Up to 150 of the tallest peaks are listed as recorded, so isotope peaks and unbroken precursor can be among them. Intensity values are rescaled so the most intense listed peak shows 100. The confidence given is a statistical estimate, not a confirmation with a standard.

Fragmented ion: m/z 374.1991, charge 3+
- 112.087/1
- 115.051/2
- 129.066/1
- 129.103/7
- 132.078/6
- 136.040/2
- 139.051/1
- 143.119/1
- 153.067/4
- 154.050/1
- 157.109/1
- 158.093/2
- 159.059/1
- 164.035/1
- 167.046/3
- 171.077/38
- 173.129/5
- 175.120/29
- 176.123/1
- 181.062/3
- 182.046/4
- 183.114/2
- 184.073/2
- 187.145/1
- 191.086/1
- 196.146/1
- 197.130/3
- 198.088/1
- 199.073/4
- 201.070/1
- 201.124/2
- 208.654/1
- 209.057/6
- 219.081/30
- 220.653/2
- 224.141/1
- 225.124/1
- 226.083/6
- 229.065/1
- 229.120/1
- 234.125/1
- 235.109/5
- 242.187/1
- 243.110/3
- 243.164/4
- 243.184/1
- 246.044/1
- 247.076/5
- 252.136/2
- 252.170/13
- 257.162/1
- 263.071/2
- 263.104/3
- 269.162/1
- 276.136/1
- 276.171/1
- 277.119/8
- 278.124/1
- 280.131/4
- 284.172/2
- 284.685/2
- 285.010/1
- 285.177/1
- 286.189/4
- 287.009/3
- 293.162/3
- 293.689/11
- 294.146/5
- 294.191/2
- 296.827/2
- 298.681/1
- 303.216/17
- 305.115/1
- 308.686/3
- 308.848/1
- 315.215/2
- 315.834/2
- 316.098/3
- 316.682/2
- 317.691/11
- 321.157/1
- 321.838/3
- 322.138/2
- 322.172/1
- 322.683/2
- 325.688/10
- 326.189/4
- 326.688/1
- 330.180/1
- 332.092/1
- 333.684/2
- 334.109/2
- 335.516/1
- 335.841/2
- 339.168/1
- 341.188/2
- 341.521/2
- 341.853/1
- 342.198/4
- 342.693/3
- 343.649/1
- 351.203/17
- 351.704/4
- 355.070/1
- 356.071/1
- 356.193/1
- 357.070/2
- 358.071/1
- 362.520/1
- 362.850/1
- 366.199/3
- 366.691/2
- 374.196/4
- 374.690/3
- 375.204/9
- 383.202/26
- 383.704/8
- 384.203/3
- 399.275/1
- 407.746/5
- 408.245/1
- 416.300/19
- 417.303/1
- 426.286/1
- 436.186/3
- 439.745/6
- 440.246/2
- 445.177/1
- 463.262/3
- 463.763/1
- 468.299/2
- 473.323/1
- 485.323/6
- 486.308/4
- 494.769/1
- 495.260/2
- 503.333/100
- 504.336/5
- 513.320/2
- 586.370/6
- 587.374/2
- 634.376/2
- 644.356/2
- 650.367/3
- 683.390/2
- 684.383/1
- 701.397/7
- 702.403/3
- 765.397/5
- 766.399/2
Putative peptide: NQIDM[Oxidation]SLKR (99%)
Intensity explained: 56%
Taxon: Homo sapiens
Neutral mass: 1119.575 Da
Residues the ladder does not order: N1-Q2
Labelled peaks: {"112.087": "imm. R-17", "157.109": "y1-18", "158.093": "y1-17", "173.129": "internal-SL-28", "175.120": "y1", "176.123": "y1 M+1", "183.114": "internal-SL-18", "201.124": "internal-SL", "208.654": "y3^2+", "226.083": "b2-17", "229.120": "internal-ID", "242.187": "internal-LK", "243.110": "b2", "243.164": "y4-18^2+", "252.170": "y4^2+", "263.071": "internal-DM[Oxidation]", "286.189": "y2-17", "293.689": "y5-64^2+", "294.191": "y5-64^2+ M+1", "303.216": "y2", "316.682": "y5-18^2+", "325.688": "y5^2+", "326.189": "y5^2+ M+1", "326.688": "y5^2+ M+2", "339.168": "b3-17", "351.203": "y6-64^2+", "351.704": "y6-64^2+ M+1", "356.193": "b3", "383.202": "y6^2+", "383.704": "y6^2+ M+1", "384.203": "y6^2+ M+2", "399.275": "y3-17", "407.746": "y7-64^2+", "408.245": "y7-64^2+ M+1", "416.300": "y3", "417.303": "y3 M+1", "439.745": "y7^2+", "440.246": "y7^2+ M+1", "485.323": "y4-18", "486.308": "y4-17", "494.769": "y8-18^2+", "495.260": "y8-17^2+", "503.333": "y4", "504.336": "y4 M+1", "586.370": "y5-64", "587.374": "y5-64 M+1", "650.367": "y5", "701.397": "y6-64", "702.403": "y6-64 M+1", "765.397": "y6", "766.399": "y6 M+1"}

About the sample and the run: The sample material stems from Homo sapiens. Proteins were proteolysed with trypsin. Fragmentation was carried out by HCD.